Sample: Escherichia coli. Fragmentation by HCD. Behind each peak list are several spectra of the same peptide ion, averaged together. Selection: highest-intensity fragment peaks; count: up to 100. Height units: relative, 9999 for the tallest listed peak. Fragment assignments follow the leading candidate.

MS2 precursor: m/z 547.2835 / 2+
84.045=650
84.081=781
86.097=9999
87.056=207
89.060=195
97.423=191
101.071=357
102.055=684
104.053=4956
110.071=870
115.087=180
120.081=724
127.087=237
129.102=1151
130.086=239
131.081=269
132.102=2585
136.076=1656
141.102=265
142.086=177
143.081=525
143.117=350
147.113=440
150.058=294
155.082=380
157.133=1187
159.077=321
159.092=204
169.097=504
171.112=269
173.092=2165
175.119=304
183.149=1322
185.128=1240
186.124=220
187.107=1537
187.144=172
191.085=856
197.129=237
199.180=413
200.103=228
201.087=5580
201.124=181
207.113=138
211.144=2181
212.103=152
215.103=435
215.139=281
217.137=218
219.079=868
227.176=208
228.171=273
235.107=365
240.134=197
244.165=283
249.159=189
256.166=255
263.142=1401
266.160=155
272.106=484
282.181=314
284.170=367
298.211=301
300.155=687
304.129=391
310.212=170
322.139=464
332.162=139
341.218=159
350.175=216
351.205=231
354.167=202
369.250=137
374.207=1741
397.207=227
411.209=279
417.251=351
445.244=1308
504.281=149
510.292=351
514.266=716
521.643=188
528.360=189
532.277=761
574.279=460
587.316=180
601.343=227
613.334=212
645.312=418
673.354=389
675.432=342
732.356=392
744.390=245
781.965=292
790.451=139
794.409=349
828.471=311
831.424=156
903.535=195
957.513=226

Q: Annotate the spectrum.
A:
mz,ion
86.097,imm(L/I)
201.087,b2
104.053,imm(M)
132.102,y1
211.144,int. PL
173.092,a2
374.207,int. PLY
136.076,imm(Y)
263.142,y2
183.149,int. PL-CO
445.244,int. PLYA
219.079,int. SM
191.085,int. SM-CO
532.277,int. PLYAS
300.155,b3
102.055,imm(E)
84.045,imm(E-H2O)
322.139,int. YAS
304.129,int. YAS-H2O
673.354,b6
235.107,int. YA
510.292,b5
794.409,y7
159.077,int. AS
131.081,int. AS-CO
744.390,b7
197.129,int. VP
397.207,b4
350.175,y3
310.212,int. VPL
831.424,b8
332.162,y3-H2O
207.113,int. YA-CO

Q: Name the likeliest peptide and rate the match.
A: AEVPLYASML
Confidence: almost certain
Lower-ranked matches: none in contention

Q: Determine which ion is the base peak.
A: m/z 86.097, ion imm(L/I), the immonium ion of leucine or isoleucine.

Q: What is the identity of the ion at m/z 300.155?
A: The signal at m/z 300.155 is annotated b3: the first 3 residues (AEV), charge 1+.

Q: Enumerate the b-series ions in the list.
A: b2, b3, b4, b5, b6, b7 and b8.